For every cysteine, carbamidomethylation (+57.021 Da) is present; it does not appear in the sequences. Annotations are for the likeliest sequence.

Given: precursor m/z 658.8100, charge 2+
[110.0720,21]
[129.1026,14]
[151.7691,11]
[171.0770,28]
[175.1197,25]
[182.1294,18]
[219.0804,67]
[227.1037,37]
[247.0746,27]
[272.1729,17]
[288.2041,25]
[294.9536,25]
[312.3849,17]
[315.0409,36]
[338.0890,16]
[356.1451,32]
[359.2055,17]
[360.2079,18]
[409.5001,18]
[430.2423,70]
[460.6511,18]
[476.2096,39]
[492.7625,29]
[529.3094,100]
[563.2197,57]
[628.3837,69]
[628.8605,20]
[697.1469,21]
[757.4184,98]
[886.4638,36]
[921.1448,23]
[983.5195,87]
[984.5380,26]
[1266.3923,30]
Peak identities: [(175.1197, "y1"), (272.1729, "y2"), (359.2055, "y3"), (430.2423, "y4"), (529.3094, "y5"), (628.3837, "y6"), (757.4184, "y7"), (886.4638, "y8"), (983.5195, "y9"), (247.0746, "b2"), (219.0804, "a2"), (227.1037, "int PE"), (356.1451, "int PEE")]
Possible sequences:
1. DMSPEEVVASPR | 90%
Modified residues: none
Theoretical neutral mass: 1315.6078 Da
Protein: E3 ubiquitin-protein ligase TRIM32 (TRIM32, Q13049)
Residues: 326-337
Species: Homo sapiens
Neutral mass: 1315.605 Da

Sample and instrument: The analysed material came from Homo sapiens. These are HCD spectra.